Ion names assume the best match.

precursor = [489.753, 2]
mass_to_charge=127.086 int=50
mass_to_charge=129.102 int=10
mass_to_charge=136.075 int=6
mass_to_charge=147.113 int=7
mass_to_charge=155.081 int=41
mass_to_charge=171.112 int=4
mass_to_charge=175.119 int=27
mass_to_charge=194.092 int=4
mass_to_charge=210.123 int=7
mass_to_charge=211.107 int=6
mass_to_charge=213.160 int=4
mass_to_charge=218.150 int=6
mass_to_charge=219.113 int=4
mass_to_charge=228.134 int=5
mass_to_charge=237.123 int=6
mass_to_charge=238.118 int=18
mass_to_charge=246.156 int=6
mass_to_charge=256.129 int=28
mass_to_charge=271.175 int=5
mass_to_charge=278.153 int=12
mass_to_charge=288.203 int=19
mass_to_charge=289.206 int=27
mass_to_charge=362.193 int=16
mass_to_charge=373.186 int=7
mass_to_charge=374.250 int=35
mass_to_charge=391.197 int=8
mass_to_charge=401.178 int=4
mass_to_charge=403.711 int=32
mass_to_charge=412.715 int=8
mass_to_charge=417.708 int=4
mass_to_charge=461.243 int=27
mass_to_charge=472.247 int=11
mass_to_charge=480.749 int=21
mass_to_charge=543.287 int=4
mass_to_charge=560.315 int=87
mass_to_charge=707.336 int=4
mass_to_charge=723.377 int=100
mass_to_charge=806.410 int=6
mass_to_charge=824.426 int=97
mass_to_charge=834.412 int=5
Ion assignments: 127.086: a2+, 136.075: imm Y, 155.081: b2+, 175.119: y1+, 228.134: a3+, 238.118: b3-H2O+, 246.156: y2+, 256.129: b3+, 362.193: y6++, 374.250: y3+, 401.178: b4-H2O+, 403.711: y7-H2O++, 412.715: y7++, 461.243: y8++, 472.247: y4-NH3+, 480.749: p-H2O++, 543.287: y5-NH3+, 560.315: y5+, 723.377: y6+, 806.410: y7-H2O+, 824.426: y7+
Match: GPTYADKAR
Assignment confidence: 99%
Alternative assignments: n/a
Modifications: none
Molecular formula: C42H67N13O14
Calculated monoisotopic mass: 977.4930 Da
Share of listed intensity explained: 81%
Bonds covered: 7 of 8
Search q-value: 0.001
Taxon: Akkermansia muciniphila
Precursor neutral mass: 977.491 Da
Peptide ends: one end was not made by the enzyme
Order not fixed by the main ion series: A5-D6

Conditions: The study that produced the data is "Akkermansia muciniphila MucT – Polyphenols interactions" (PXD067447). The sample derives from Akkermansia muciniphila ATCC BAA-835. Sample details: strain: MucT (ATCC BAA-835); material: cells; medium: basal medium; treatment: vehicle control; time: 12 h. Peptides were produced with trypsin as the protease. MS instrument: Orbitrap Exploris 480 | fragmentation: HCD.